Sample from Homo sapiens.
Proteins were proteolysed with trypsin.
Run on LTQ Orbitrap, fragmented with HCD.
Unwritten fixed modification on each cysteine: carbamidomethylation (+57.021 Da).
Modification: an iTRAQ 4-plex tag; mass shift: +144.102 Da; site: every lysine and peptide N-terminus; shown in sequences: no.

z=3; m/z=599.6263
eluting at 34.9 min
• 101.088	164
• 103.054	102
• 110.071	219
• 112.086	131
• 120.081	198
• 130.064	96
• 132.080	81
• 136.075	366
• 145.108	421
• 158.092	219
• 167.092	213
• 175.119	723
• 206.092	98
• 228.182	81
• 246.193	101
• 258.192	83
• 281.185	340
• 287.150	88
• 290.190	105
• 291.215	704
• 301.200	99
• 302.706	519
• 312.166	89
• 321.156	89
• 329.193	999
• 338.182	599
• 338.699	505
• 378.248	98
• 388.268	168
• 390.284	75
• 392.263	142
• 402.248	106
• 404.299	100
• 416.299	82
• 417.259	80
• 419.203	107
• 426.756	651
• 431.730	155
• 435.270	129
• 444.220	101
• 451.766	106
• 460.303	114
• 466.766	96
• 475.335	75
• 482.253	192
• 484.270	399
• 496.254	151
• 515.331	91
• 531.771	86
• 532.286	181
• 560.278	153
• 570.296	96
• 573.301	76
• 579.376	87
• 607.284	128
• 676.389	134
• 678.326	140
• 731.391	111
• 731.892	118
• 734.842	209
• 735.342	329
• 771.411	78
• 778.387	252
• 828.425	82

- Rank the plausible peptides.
  - IFRDGEEAGAYDGPR, high, 99%

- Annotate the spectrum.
  R-NH3 immonium	112.086
F immonium	120.081
Y immonium	136.075
intact tag	145.108
y1-NH3	158.092
y1	175.119
b1	258.192
b3^2	281.185
y3-NH3	312.166
y3	329.193
b4^2	338.699
internal FRD	419.203
b6^2	431.730
y4	444.220
b7^2	496.254
b8^2	531.771
b9^2	560.278
y5	607.284
b4	676.389
y6	678.326
b12^2	734.842
y7	735.342

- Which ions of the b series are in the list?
  b1, b3, b4, b6, b7, b8, b9 and b12.

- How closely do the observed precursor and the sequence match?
  The error is -2.2 ppm relative to the theoretical m/z of 599.6276.

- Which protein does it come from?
  Protein disulfide-isomerase A3 (PDIA3, P30101), residues 105 to 119.